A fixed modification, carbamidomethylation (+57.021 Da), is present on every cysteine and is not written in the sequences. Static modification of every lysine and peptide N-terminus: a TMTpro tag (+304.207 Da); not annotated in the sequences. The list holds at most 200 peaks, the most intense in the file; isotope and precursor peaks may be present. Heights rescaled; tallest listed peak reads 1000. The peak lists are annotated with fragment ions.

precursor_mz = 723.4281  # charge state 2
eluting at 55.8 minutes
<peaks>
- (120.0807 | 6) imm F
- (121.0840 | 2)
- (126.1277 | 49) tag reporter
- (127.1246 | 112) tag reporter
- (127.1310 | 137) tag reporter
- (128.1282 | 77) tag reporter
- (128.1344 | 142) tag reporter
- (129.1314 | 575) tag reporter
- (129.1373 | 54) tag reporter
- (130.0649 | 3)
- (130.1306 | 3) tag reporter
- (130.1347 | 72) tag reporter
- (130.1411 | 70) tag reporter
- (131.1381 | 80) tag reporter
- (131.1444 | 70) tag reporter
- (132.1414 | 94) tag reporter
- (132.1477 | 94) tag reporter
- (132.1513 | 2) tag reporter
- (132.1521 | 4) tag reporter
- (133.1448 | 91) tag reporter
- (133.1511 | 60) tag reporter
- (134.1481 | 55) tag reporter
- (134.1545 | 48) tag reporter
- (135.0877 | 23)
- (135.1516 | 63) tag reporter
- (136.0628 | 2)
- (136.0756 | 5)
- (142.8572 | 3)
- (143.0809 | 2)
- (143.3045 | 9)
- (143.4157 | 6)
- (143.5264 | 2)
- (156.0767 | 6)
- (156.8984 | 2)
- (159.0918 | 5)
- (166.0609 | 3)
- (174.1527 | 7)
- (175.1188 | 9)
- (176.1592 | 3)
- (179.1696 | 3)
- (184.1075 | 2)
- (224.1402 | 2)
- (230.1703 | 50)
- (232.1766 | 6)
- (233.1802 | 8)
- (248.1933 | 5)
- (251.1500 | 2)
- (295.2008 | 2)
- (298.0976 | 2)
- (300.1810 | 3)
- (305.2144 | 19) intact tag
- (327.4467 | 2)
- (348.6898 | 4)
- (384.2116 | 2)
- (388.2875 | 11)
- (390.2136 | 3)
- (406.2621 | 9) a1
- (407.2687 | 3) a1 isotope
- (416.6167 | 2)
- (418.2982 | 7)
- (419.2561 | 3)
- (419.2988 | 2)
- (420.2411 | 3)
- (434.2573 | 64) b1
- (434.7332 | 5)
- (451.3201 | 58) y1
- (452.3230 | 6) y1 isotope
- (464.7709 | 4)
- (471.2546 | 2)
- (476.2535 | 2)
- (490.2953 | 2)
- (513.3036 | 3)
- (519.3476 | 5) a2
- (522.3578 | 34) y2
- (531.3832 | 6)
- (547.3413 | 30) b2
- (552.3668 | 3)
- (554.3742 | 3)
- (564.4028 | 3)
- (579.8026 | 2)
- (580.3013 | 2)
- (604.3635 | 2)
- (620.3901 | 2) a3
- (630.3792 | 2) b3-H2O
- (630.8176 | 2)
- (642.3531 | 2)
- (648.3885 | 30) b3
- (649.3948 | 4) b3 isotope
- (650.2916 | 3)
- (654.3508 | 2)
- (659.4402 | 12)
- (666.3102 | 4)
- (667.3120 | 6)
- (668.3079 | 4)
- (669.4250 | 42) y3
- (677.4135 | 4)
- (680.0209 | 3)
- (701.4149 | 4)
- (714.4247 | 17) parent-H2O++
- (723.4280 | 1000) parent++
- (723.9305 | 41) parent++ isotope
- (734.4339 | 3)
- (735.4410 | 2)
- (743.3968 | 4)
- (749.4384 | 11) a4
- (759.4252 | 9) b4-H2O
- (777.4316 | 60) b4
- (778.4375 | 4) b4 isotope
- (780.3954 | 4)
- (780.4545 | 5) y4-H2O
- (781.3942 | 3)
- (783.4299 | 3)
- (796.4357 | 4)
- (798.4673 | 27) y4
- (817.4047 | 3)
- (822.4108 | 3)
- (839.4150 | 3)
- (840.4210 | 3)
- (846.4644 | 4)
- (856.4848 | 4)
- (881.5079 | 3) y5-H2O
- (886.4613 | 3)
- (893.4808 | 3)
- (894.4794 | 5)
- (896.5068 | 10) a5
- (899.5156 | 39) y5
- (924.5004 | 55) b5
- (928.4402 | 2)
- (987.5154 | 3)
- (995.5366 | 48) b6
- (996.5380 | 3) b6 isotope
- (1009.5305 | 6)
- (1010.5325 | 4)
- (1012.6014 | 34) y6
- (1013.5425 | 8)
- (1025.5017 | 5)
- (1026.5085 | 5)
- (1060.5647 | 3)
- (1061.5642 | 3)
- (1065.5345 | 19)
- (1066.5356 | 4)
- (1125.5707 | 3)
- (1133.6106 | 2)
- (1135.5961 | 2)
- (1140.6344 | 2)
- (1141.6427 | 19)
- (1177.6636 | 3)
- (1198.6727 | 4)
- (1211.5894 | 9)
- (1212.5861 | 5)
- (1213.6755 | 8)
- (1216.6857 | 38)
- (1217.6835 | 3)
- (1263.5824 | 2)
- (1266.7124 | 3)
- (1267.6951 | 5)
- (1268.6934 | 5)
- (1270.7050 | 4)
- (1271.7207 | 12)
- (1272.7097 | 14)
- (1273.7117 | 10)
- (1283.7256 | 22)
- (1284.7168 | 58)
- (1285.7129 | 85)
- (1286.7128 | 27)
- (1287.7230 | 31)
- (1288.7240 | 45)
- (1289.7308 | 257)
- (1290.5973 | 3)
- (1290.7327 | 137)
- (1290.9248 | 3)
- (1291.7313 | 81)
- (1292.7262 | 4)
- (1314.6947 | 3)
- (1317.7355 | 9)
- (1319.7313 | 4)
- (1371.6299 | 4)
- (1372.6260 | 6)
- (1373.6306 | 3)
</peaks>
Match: ELTEFAK
Estimated confidence: firm, 99%
Other contenders: none found
Formula: C54[13C]14H110N10[15N]4O19
Calculated monoisotopic mass: 1444.8423 Da
Precursor error: -0.4 ppm
Share of listed intensity explained: 73%
Bond coverage: 6 of 6
Measured neutral mass: 1444.842 Da

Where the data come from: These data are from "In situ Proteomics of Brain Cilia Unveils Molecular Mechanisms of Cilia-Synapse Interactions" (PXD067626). The sample was sourced from Mus musculus. Proteolytic enzyme: trypsin. Peptide fragmentation: HCD.